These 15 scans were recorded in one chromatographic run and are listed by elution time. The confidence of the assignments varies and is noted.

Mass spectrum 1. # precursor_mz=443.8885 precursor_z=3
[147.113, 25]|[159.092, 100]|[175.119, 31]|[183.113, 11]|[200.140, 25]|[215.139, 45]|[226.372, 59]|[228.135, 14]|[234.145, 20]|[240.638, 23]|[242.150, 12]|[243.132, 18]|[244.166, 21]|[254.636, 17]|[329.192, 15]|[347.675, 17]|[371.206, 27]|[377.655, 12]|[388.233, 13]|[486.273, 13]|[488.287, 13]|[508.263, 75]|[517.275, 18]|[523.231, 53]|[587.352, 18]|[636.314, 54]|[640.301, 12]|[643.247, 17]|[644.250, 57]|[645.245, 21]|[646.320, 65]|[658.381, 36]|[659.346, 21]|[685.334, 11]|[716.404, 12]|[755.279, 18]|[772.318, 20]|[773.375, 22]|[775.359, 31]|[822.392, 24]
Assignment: RVN[Deamidated]HWLTC[Carbamidomethyl]SR (very likely, 90%)
Matched intensity: 36%
Peak annotations: Imm-W (159.092), b4 (508.263), y5 (636.314), y4 (523.231), y1 (175.119), b3 (371.206), y6 (822.392), b5++ (347.675), b4++ (254.636)

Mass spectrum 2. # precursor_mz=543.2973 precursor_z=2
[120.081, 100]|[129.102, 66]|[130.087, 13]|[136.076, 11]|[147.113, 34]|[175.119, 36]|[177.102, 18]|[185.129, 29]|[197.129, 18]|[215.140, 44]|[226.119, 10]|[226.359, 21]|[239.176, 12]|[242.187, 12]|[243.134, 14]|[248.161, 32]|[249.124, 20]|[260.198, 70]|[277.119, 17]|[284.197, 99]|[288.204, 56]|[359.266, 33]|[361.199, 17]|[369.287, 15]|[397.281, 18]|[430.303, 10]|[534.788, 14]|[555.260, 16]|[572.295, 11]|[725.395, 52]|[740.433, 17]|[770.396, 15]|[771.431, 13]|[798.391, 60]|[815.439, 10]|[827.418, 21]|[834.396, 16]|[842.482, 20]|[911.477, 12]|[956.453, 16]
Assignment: GFRPNPELR (near certain, 98%)
Matched intensity: 35%
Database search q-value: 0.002
Peak annotations: Imm-F (120.081), b7 (798.391), y2 (288.204), y6 (725.395), y1 (175.119), a2 (177.102), b3 (361.199), a7 (770.396), precursor-NH3++ (534.788), b8 (911.477), b5 (572.295)

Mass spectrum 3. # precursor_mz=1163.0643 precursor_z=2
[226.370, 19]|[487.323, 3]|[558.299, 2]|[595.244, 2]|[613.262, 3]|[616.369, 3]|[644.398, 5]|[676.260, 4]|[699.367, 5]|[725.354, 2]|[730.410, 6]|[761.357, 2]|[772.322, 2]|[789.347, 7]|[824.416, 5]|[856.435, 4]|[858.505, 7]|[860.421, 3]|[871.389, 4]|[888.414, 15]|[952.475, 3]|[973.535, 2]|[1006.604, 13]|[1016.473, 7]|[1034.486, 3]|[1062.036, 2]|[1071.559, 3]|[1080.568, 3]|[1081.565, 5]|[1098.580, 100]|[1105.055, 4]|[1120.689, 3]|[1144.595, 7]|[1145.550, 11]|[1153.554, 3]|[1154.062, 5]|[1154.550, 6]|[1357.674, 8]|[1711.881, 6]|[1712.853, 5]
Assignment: DSGPAGQPEKPASQEVSTPSQAR as its M+1 isotope (toss-up, 60%) / other (toss-up, 40%)
Peak annotations: y13 (1357.674), y16 (1711.881), precursor-NH3++ (1154.062), y16++ (856.435), y22++ (1105.055), b7 (613.262), precursor-H2O++ (1153.554), y5 (558.299), b7-H2O (595.244)

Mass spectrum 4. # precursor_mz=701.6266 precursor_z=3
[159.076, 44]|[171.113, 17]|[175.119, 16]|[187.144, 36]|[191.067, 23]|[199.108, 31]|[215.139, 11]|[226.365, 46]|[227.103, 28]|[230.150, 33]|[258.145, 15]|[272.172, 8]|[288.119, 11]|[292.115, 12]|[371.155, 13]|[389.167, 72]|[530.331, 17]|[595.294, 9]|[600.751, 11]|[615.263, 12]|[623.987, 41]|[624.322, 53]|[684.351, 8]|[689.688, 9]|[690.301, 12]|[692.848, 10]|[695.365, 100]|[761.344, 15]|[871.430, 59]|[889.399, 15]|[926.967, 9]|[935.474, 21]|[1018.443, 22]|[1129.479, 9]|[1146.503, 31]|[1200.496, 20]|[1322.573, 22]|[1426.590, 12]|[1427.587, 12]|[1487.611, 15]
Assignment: SAEPSDREPEC[Carbamidomethyl]TQPEPTGD as its M+1 isotope (very likely, 90%)
Matched intensity: 21%
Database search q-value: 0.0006
Peak annotations: y4 (389.167), b2 (159.076), y2 (191.067), b13 (1487.611), y4-H2O (371.155), y3 (292.115), y6 (615.263), b3 (288.119)

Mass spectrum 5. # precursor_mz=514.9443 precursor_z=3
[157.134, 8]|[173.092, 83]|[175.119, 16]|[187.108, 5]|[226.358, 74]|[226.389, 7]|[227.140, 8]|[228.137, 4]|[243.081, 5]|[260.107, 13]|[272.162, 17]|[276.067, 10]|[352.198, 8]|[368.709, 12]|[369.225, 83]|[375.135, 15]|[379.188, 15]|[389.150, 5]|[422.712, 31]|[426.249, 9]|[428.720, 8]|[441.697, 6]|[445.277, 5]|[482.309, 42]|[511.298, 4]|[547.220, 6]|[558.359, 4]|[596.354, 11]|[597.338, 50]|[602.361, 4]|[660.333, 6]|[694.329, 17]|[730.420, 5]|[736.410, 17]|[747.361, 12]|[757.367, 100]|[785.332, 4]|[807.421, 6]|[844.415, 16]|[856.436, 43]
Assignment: RS[Phospho]TVLGLPQHVQK (long shot, 20%) / RST[Phospho]VLGLPQHVQK (long shot, 15%) / other (likely, 65%)
The site of the modification is ambiguous.
Peak annotations, taking the likeliest candidate: y6 (736.410), b6 (694.329), y6++ (368.709), b6-H3PO4 (596.354), b4-H3PO4 (426.249), b7 (807.421), y4 (511.298)

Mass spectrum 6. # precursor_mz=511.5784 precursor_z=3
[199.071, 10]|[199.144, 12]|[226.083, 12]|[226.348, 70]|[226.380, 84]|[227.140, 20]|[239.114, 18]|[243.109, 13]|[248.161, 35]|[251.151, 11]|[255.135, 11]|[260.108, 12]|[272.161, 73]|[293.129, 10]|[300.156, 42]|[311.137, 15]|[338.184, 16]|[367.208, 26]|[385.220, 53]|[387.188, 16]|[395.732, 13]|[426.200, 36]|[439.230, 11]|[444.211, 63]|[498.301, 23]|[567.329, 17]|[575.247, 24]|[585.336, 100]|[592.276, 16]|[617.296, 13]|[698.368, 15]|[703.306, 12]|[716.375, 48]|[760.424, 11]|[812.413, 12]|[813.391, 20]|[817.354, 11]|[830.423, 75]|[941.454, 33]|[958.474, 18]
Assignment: [Carbamidomethyl]-LESGMQNMSIHTK (likely, 75%) / other (long shot, 25%)
Peak annotations: y5 (585.336), y7 (830.423), a2 (272.161), b4 (444.211), y3 (385.220), y6 (716.375), b2 (300.156), b4-H2O (426.200), y2 (248.161), y8-NH3 (941.454), y3-H2O (367.208), b5 (575.247), y4 (498.301), y7-NH3 (813.391), int HT (239.114), y8 (958.474), y5-H2O (567.329), int SIH (338.184), b3 (387.188), y6-H2O (698.368), y11++ (617.296), int QN (243.109), int MQ (260.108), y7-H2O (812.413), b6 (703.306), b7 (817.354), int SIHT (439.230), int IH (251.151)

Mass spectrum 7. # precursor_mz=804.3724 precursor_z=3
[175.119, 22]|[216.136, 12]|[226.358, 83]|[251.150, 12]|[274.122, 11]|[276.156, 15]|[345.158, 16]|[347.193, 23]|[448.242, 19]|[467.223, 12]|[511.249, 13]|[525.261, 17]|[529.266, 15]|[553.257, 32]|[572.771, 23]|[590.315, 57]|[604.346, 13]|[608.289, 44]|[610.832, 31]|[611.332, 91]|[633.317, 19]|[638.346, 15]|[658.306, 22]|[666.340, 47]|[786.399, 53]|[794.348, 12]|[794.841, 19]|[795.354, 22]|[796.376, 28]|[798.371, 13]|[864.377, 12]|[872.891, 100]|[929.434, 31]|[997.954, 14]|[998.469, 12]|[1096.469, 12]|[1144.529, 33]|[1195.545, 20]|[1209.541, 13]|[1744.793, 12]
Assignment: LC[Carbamidomethyl]AAHLPTESDAPNHYQAVC[Carbamidomethyl]R as its M+1 isotope (near certain, 99%)
Matched intensity: 49%
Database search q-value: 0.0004
Peak annotations: y15++ (872.891), b6 (666.340), y10++ (608.289), y9 (1144.529), b5 (553.257), y16++ (929.434), y6 (796.376), y9++ (572.771), y1 (175.119), b11 (1195.545), y5 (633.317), a5 (525.261), b3 (345.158), a6 (638.346), y17++ (997.954), precursor-NH3+++ (798.371), int HL (251.150), y7++ (467.223), y15-NH3++ (864.377), b2 (274.122)

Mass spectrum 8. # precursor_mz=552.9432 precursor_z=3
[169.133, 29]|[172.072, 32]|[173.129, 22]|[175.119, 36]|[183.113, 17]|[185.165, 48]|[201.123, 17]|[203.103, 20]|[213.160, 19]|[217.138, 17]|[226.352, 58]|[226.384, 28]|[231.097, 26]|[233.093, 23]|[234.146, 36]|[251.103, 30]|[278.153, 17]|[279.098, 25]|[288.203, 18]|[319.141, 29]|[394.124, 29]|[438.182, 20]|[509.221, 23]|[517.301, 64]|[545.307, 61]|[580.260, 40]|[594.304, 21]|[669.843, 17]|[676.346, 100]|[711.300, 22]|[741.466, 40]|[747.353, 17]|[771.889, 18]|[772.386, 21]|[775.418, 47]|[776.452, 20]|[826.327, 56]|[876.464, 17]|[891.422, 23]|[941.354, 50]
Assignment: NGFIQSLKDDPSVSK, carrying a sodium ion in place of a proton (+21.982 Da) at an undetermined site (toss-up, 40%) / other (toss-up, 60%)
Peak annotations: y5 (517.301), y2 (234.146), b2 (172.072), b3 (319.141), y14++ M+1 (772.386), y14++ (771.889), y12++ (669.843), b14-NH3++ (747.353)

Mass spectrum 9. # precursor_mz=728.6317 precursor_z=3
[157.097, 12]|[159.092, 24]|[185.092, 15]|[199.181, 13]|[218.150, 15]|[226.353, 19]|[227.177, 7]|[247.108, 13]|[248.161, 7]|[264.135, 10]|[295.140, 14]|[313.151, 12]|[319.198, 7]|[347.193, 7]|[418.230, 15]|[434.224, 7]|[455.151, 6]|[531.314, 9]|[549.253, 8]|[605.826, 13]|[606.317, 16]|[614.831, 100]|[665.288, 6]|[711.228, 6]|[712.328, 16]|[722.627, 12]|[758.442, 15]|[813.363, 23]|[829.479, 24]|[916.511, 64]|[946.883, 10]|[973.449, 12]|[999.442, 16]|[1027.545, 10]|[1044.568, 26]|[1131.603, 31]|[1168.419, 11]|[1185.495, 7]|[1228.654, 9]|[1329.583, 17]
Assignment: QYANDNGVDGEWTYDDATK plus a sodium ion in place of a proton (+21.982 Da), site not determined (very likely, 90%)
Peak annotations: Imm-W (159.092), y7 (813.363), y8 (999.442), precursor-H2O+++ (722.627), b11-NH3 (1168.419), a2 (264.135), y17++ (946.883), y5 (549.253), y2 (248.161), y3 (319.198), y4 (434.224), b6-NH3 (711.228)

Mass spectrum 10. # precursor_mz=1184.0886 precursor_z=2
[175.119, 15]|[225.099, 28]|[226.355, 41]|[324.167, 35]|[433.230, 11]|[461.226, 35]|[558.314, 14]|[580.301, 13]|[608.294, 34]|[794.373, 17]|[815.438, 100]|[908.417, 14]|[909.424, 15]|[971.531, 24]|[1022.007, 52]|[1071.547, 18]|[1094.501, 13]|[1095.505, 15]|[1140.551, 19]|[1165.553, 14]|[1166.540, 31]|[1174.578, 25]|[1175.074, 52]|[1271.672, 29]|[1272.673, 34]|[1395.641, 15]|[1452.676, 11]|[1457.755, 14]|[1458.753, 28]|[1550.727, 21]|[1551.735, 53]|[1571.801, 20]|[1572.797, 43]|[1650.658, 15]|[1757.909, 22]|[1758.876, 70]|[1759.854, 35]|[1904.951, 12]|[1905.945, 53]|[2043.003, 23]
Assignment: SHVHFWNWSGGVGVPGNGTLTR as its M+2 isotope (very likely, 90%)
Matched intensity: 66%
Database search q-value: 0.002
Peak annotations: y8 (815.438), b14 M+1 (1551.735), y18 M+1 (1905.945), precursor-NH3++ M+1 (1175.074), y16 M+1 (1572.797), b3 (324.167), b4 (461.226), y14 M+1 (1272.673), b5 (608.294), y14 (1271.672), b2 (225.099), y15 M+1 (1458.753), precursor-NH3++ (1174.578), y10 (971.531), b14 (1550.727), y16 (1571.801), b6 (794.373), b7 M+1 (909.424), b8 M+1 (1095.505), y1 (175.119), y15 (1457.755), b7 (908.417), a5 (580.301), b8 (1094.501), y18 (1904.951), a4 (433.230)

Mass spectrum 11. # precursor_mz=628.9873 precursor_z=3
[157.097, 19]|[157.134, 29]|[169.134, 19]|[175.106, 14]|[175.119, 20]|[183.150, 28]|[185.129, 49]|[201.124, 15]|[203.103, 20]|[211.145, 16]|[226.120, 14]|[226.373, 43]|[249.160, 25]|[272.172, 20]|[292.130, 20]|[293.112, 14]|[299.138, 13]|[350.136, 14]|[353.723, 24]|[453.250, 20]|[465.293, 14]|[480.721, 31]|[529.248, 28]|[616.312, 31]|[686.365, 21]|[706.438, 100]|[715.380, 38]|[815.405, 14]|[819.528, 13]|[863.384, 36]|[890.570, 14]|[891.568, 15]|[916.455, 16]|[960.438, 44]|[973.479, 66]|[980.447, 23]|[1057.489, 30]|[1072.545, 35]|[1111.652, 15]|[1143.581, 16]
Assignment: [Carbamidomethyl]-APQVYVLPPPEEEMTK (long shot, 35%) / other (likely, 65%)
Peak annotations: y8 (960.438), b6 (715.380), y7 (863.384), b5 (616.312), y8++ (480.721), y9 (1057.489), y9++ (529.248), b4 (453.250), b2 (226.120)

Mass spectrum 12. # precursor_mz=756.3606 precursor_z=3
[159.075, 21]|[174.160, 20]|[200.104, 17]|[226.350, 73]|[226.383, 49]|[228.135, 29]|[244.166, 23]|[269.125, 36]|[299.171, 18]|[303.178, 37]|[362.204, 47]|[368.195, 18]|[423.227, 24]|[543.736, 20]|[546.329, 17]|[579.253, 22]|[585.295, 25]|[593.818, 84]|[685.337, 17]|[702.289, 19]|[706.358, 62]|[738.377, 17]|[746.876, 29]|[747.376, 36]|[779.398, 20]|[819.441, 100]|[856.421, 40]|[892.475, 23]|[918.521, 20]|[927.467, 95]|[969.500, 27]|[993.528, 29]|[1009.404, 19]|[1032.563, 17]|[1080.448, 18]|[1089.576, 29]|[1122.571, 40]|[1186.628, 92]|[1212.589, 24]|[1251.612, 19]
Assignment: SSQGSSSVSSDAPGNVLC[Carbamidomethyl]ALSQK as its M+1 isotope (very likely, 90%)
Matched intensity: 39%
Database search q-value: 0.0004
Peak annotations: y7 (819.441), y11 (1186.628), y11++ (593.818), y6 (706.358), y3 (362.204), int PGN (269.125), y10 (1089.576), b11 (1009.404), int PGNV (368.195), b12 (1080.448), y9 (1032.563), y5 (546.329)

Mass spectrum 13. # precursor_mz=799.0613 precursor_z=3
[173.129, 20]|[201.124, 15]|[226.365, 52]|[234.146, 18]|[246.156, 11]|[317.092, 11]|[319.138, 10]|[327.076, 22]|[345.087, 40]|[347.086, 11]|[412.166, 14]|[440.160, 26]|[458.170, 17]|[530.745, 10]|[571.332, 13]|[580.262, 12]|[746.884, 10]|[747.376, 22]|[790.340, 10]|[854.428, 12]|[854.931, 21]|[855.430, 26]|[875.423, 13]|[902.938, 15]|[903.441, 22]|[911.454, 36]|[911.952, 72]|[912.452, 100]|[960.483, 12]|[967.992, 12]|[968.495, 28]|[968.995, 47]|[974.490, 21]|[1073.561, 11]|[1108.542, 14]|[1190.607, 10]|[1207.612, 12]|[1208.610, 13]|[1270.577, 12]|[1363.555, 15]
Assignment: N[Deamidated]GNHVANSPVSIMVVQSEIGDAR (long shot, 35%) / NGN[Deamidated]HVANSPVSIMVVQSEIGDAR (long shot, 10%) / NGNHVAN[Deamidated]SPVSIMVVQSEIGDAR (long shot, 10%) / other (toss-up, 45%)
The site of the modification is ambiguous.
Peak annotations, taking the likeliest candidate: y9 (974.490), y8 (875.423), y2 (246.156), y10 (1073.561), b11-H2O++ (530.745)

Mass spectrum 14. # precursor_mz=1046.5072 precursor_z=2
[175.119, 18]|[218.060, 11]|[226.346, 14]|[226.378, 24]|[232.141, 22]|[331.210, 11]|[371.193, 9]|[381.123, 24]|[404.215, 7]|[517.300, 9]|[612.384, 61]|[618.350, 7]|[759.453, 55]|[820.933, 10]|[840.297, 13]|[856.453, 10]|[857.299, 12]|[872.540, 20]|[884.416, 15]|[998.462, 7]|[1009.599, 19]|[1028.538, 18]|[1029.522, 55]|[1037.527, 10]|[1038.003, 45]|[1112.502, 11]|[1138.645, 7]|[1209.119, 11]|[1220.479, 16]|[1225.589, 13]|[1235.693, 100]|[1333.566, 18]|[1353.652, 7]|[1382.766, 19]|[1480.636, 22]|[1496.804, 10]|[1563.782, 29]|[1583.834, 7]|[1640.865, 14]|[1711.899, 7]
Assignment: C[Carbamidomethyl]GYAGSNFPEHIFPALVGR (near certain, 99%)
Matched intensity: 69%
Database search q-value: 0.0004
Peak annotations: y11 (1235.693), y6 (612.384), y7 (759.453), precursor-NH3++ (1038.003), b3 (381.123), y2 (232.141), b13 (1480.636), y8 (872.540), y9 (1009.599), y12 (1382.766), b12 (1333.566), y1 (175.119), b11 (1220.479), y15 (1640.865), b8-NH3 (840.297), y3 (331.210), b2 (218.060), y15++ (820.933), y16++ (856.453), y13 (1496.804), y16 (1711.899), y14 (1583.834), y11++ (618.350), y10 (1138.645)

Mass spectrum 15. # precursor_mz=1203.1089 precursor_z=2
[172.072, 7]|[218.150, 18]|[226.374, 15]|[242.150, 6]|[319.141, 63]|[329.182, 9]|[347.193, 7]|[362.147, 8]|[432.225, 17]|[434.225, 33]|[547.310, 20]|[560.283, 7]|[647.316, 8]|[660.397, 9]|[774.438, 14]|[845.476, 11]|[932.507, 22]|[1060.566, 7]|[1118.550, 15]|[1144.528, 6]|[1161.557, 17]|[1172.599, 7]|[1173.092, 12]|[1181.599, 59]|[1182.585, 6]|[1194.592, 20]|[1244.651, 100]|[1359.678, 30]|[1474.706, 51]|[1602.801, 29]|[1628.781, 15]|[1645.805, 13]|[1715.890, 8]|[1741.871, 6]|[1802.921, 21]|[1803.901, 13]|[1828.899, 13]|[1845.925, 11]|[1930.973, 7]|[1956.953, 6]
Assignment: unassigned

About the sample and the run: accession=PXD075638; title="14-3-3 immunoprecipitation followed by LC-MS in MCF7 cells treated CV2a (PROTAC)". Organism of origin: Homo sapiens. Pan-14-3-3 antibody immunoprecipitation from 1 mg lysate on protein A/G magnetic beads, on-bead trypsin digestion, C18 desalting; nanoLC C18 50 cm, 68 min gradient, Orbitrap Exploris 480, DDA HCD positive mode. The sample: strain: MCF7; material: cells; extract: pan-14-3-3 immunoprecipitation. For digestion, trypsin was used. Recorded with HCD fragmentation (instrument: Orbitrap Exploris 480).